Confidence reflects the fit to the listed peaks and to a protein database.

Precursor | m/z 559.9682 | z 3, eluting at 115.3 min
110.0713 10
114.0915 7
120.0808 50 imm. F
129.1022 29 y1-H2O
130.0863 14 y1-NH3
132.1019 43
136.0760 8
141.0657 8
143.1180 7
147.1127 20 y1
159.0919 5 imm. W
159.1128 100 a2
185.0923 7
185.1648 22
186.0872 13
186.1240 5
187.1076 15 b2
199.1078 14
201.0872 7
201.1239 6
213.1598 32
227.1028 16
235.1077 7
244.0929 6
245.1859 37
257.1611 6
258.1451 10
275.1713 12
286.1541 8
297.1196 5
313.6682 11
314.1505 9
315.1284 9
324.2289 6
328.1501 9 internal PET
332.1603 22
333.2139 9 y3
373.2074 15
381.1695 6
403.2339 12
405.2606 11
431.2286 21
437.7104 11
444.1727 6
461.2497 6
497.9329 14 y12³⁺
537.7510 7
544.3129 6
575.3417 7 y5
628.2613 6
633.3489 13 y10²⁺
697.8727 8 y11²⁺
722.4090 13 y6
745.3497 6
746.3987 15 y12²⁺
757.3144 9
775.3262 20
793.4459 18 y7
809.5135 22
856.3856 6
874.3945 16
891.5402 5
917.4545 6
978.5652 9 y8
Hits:
  SVPETWK[+57.0215]AFLESVK	good
Formula: C78H120N18O23 | Monoisotopic mass: 1676.8774 Da | Precursor mass error: +3.2 ppm | Matched intensity: 39% | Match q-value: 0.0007 | From protein: Peripherin-2 (PRPH2, P17810) | Location: 311-324 | Precursor neutral mass: 1676.883 Da

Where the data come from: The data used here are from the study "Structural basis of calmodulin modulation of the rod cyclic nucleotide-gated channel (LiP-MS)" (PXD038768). Species: Bos taurus. The sample: material: rod outer segment membranes. Protein digestion was performed with trypsin. Precursors were fragmented using HCD; instrument: Orbitrap Exploris 480.